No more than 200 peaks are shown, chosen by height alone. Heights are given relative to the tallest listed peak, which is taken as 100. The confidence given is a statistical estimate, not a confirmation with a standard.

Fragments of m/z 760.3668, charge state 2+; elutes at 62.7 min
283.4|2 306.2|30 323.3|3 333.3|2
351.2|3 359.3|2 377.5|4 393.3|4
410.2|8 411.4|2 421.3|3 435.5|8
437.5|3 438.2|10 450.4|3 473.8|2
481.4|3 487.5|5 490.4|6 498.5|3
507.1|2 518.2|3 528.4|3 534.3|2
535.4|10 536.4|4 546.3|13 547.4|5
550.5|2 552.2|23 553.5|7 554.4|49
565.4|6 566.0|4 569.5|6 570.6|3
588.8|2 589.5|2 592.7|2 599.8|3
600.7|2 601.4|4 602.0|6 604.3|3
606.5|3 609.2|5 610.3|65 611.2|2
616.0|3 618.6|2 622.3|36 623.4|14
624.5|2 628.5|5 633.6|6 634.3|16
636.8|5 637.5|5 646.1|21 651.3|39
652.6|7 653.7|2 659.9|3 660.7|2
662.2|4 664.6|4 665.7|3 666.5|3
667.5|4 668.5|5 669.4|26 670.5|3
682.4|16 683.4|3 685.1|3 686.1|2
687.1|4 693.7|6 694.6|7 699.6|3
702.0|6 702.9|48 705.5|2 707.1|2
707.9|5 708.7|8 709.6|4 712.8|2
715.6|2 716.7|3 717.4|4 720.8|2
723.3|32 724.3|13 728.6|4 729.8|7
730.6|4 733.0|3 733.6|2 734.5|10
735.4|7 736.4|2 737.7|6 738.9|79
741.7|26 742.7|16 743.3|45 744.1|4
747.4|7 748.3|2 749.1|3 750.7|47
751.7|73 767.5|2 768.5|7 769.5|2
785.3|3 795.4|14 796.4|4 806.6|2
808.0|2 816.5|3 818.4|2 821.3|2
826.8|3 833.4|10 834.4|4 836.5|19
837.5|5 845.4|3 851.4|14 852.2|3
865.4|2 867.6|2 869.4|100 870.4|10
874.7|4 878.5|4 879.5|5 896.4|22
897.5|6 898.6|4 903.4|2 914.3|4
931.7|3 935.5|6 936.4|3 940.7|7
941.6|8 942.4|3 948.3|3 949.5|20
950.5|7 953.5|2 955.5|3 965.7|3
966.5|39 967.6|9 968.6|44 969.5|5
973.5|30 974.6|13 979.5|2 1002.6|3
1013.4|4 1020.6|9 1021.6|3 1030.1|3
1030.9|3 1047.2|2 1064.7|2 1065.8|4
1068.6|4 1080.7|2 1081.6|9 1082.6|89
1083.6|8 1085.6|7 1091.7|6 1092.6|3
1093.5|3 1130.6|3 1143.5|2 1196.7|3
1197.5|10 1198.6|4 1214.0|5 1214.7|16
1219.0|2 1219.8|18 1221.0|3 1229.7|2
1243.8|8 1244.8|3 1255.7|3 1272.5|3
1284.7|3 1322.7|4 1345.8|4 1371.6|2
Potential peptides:
  DNAHNVTVDLEMR(+6): 99%
Mods: a heavy SILAC label on R13
Molecular formula: C55[13C]6H100N20O23S
Precursor mass error: -0.1 ppm
Bonds covered: 9 of 12
Protein match: Nucleosome assembly protein (NAP1, P25293)
Residues: 278-290
Observed mass: 1518.719 Da
Residues whose order the peaks leave open: L10-R13
Identified fragments: 410.2 (a4), 421.3 (b4-NH3), 438.2 (b4), 534.3 (b5-H2O), 535.4 (b5-NH3), 536.4 (b5-NH3 isotope), 552.2 (b5), 554.4 (y4), 610.3 (y10 2+), 634.3 (b6-NH3), 646.1 (y11 2+), 651.3 (b6), 669.4 (y5), 670.5 (y5 isotope), 702.9 (y12 2+), 751.7 (precursor-H2O 2+), 768.5 (y6), 769.5 (y6 isotope), 833.4 (b8-H2O), 851.4 (b8), 852.2 (b8 isotope), 869.4 (y7), 870.4 (y7 isotope), 949.5 (b9-NH3), 966.5 (b9), 967.6 (b9 isotope), 968.6 (y8), 969.5 (y8 isotope), 1082.6 (y9), 1083.6 (y9 isotope)

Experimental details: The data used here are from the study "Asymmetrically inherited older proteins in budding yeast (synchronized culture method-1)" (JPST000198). The specimen is from Saccharomyces cerevisiae. The digestion used trypsin. These spectra were measured on LTQ Orbitrap. Fragment m/z values are accurate only to about 0.5.